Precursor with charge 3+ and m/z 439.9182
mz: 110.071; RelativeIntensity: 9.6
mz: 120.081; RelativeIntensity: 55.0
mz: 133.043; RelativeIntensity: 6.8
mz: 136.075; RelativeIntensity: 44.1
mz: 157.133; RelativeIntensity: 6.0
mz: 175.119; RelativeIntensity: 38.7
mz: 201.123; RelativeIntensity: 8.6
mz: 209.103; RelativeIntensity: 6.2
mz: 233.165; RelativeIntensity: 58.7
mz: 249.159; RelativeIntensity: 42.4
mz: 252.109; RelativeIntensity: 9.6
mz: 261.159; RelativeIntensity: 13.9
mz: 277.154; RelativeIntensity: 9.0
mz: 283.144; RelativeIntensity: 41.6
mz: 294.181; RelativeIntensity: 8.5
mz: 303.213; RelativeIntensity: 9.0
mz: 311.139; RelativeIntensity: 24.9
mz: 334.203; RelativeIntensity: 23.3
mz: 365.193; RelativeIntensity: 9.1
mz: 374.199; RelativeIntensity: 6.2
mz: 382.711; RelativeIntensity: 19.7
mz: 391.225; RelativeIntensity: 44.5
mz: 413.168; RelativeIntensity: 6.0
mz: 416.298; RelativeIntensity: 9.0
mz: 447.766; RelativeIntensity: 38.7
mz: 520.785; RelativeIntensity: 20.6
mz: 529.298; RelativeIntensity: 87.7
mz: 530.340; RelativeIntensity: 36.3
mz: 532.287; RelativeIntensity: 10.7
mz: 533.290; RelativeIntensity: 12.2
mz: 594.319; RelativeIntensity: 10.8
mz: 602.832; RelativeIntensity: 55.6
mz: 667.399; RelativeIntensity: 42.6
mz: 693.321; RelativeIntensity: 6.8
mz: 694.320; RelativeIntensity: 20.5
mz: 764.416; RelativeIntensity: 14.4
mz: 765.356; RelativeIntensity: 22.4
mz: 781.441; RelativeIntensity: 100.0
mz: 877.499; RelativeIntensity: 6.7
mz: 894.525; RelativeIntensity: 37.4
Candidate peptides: {"IFYINHNIKR": "very strong, 99%"}
Modifications: none
Formula: C62H96N18O14
Theoretical neutral mass: 1316.7353 Da
Intensity explained: 88%
Cleavages seen: 9 of 9
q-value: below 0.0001
From protein: E3 ubiquitin-protein ligase NEDD4 (NEDD4, P46934)
Location: 908-917
Precursor neutral mass: 1316.733 Da
Order not fixed by the main ion series: none
Assignments:
175.119 y1
303.213 y2
416.298 y3
530.340 y4
667.399 y5
334.203 y5++
781.441 y6
391.225 y6++
894.525 y7
447.766 y7++
529.298 y8++
602.832 y9++
261.159 b2
764.416 y6-NH3
382.711 y6-NH3++
877.499 y7-NH3
520.785 y8-NH3++
594.319 y9-NH3++
233.165 a2
249.159 YI-CO internal
252.109 NH internal
277.154 YI internal
283.144 FY-CO internal
311.139 FY internal
365.193 INH internal
110.071 Imm-H
120.081 Imm-F
136.075 Imm-Y

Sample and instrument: This one is from Homo sapiens. Sample details: strain: U2OS; material: cells; genotype: overexpression of TMEM55B-GFP; extract: GFP immunoprecipitation, gel bands. The digestion used trypsin. Precursors were fragmented using HCD; instrument: Orbitrap Fusion Lumos.